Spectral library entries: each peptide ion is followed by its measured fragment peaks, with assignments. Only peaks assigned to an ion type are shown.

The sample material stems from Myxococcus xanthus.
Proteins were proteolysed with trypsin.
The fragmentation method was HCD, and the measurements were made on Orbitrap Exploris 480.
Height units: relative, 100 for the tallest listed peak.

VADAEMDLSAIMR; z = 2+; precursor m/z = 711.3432
1. [258.109,9] "internal ADA"
2. [286.140,50] "b3"
3. [306.160,12] "y2"
4. [316.115,15] "internal DAE"
5. [329.183,9] "a4"
6. [332.126,4] "internal AEM"
7. [357.177,12] "b4"
8. [387.153,13] "internal ADAE"
9. [419.244,10] "y3"
10. [447.155,4] "internal DAEM"
11. [458.227,6] "a5"
12. [486.219,14] "b5"
13. [490.282,16] "y4"
14. [577.312,38] "y5"
15. [690.399,36] "y6"
16. [805.424,76] "y7"
17. [936.465,100] "y8"
18. [1047.493,6] "y9-H2O"
19. [1065.506,59] "y9"
20. [1136.545,34] "y10"
21. [1251.571,55] "y11"
22. [1322.618,19] "y12"
Match confidence: firm, 99%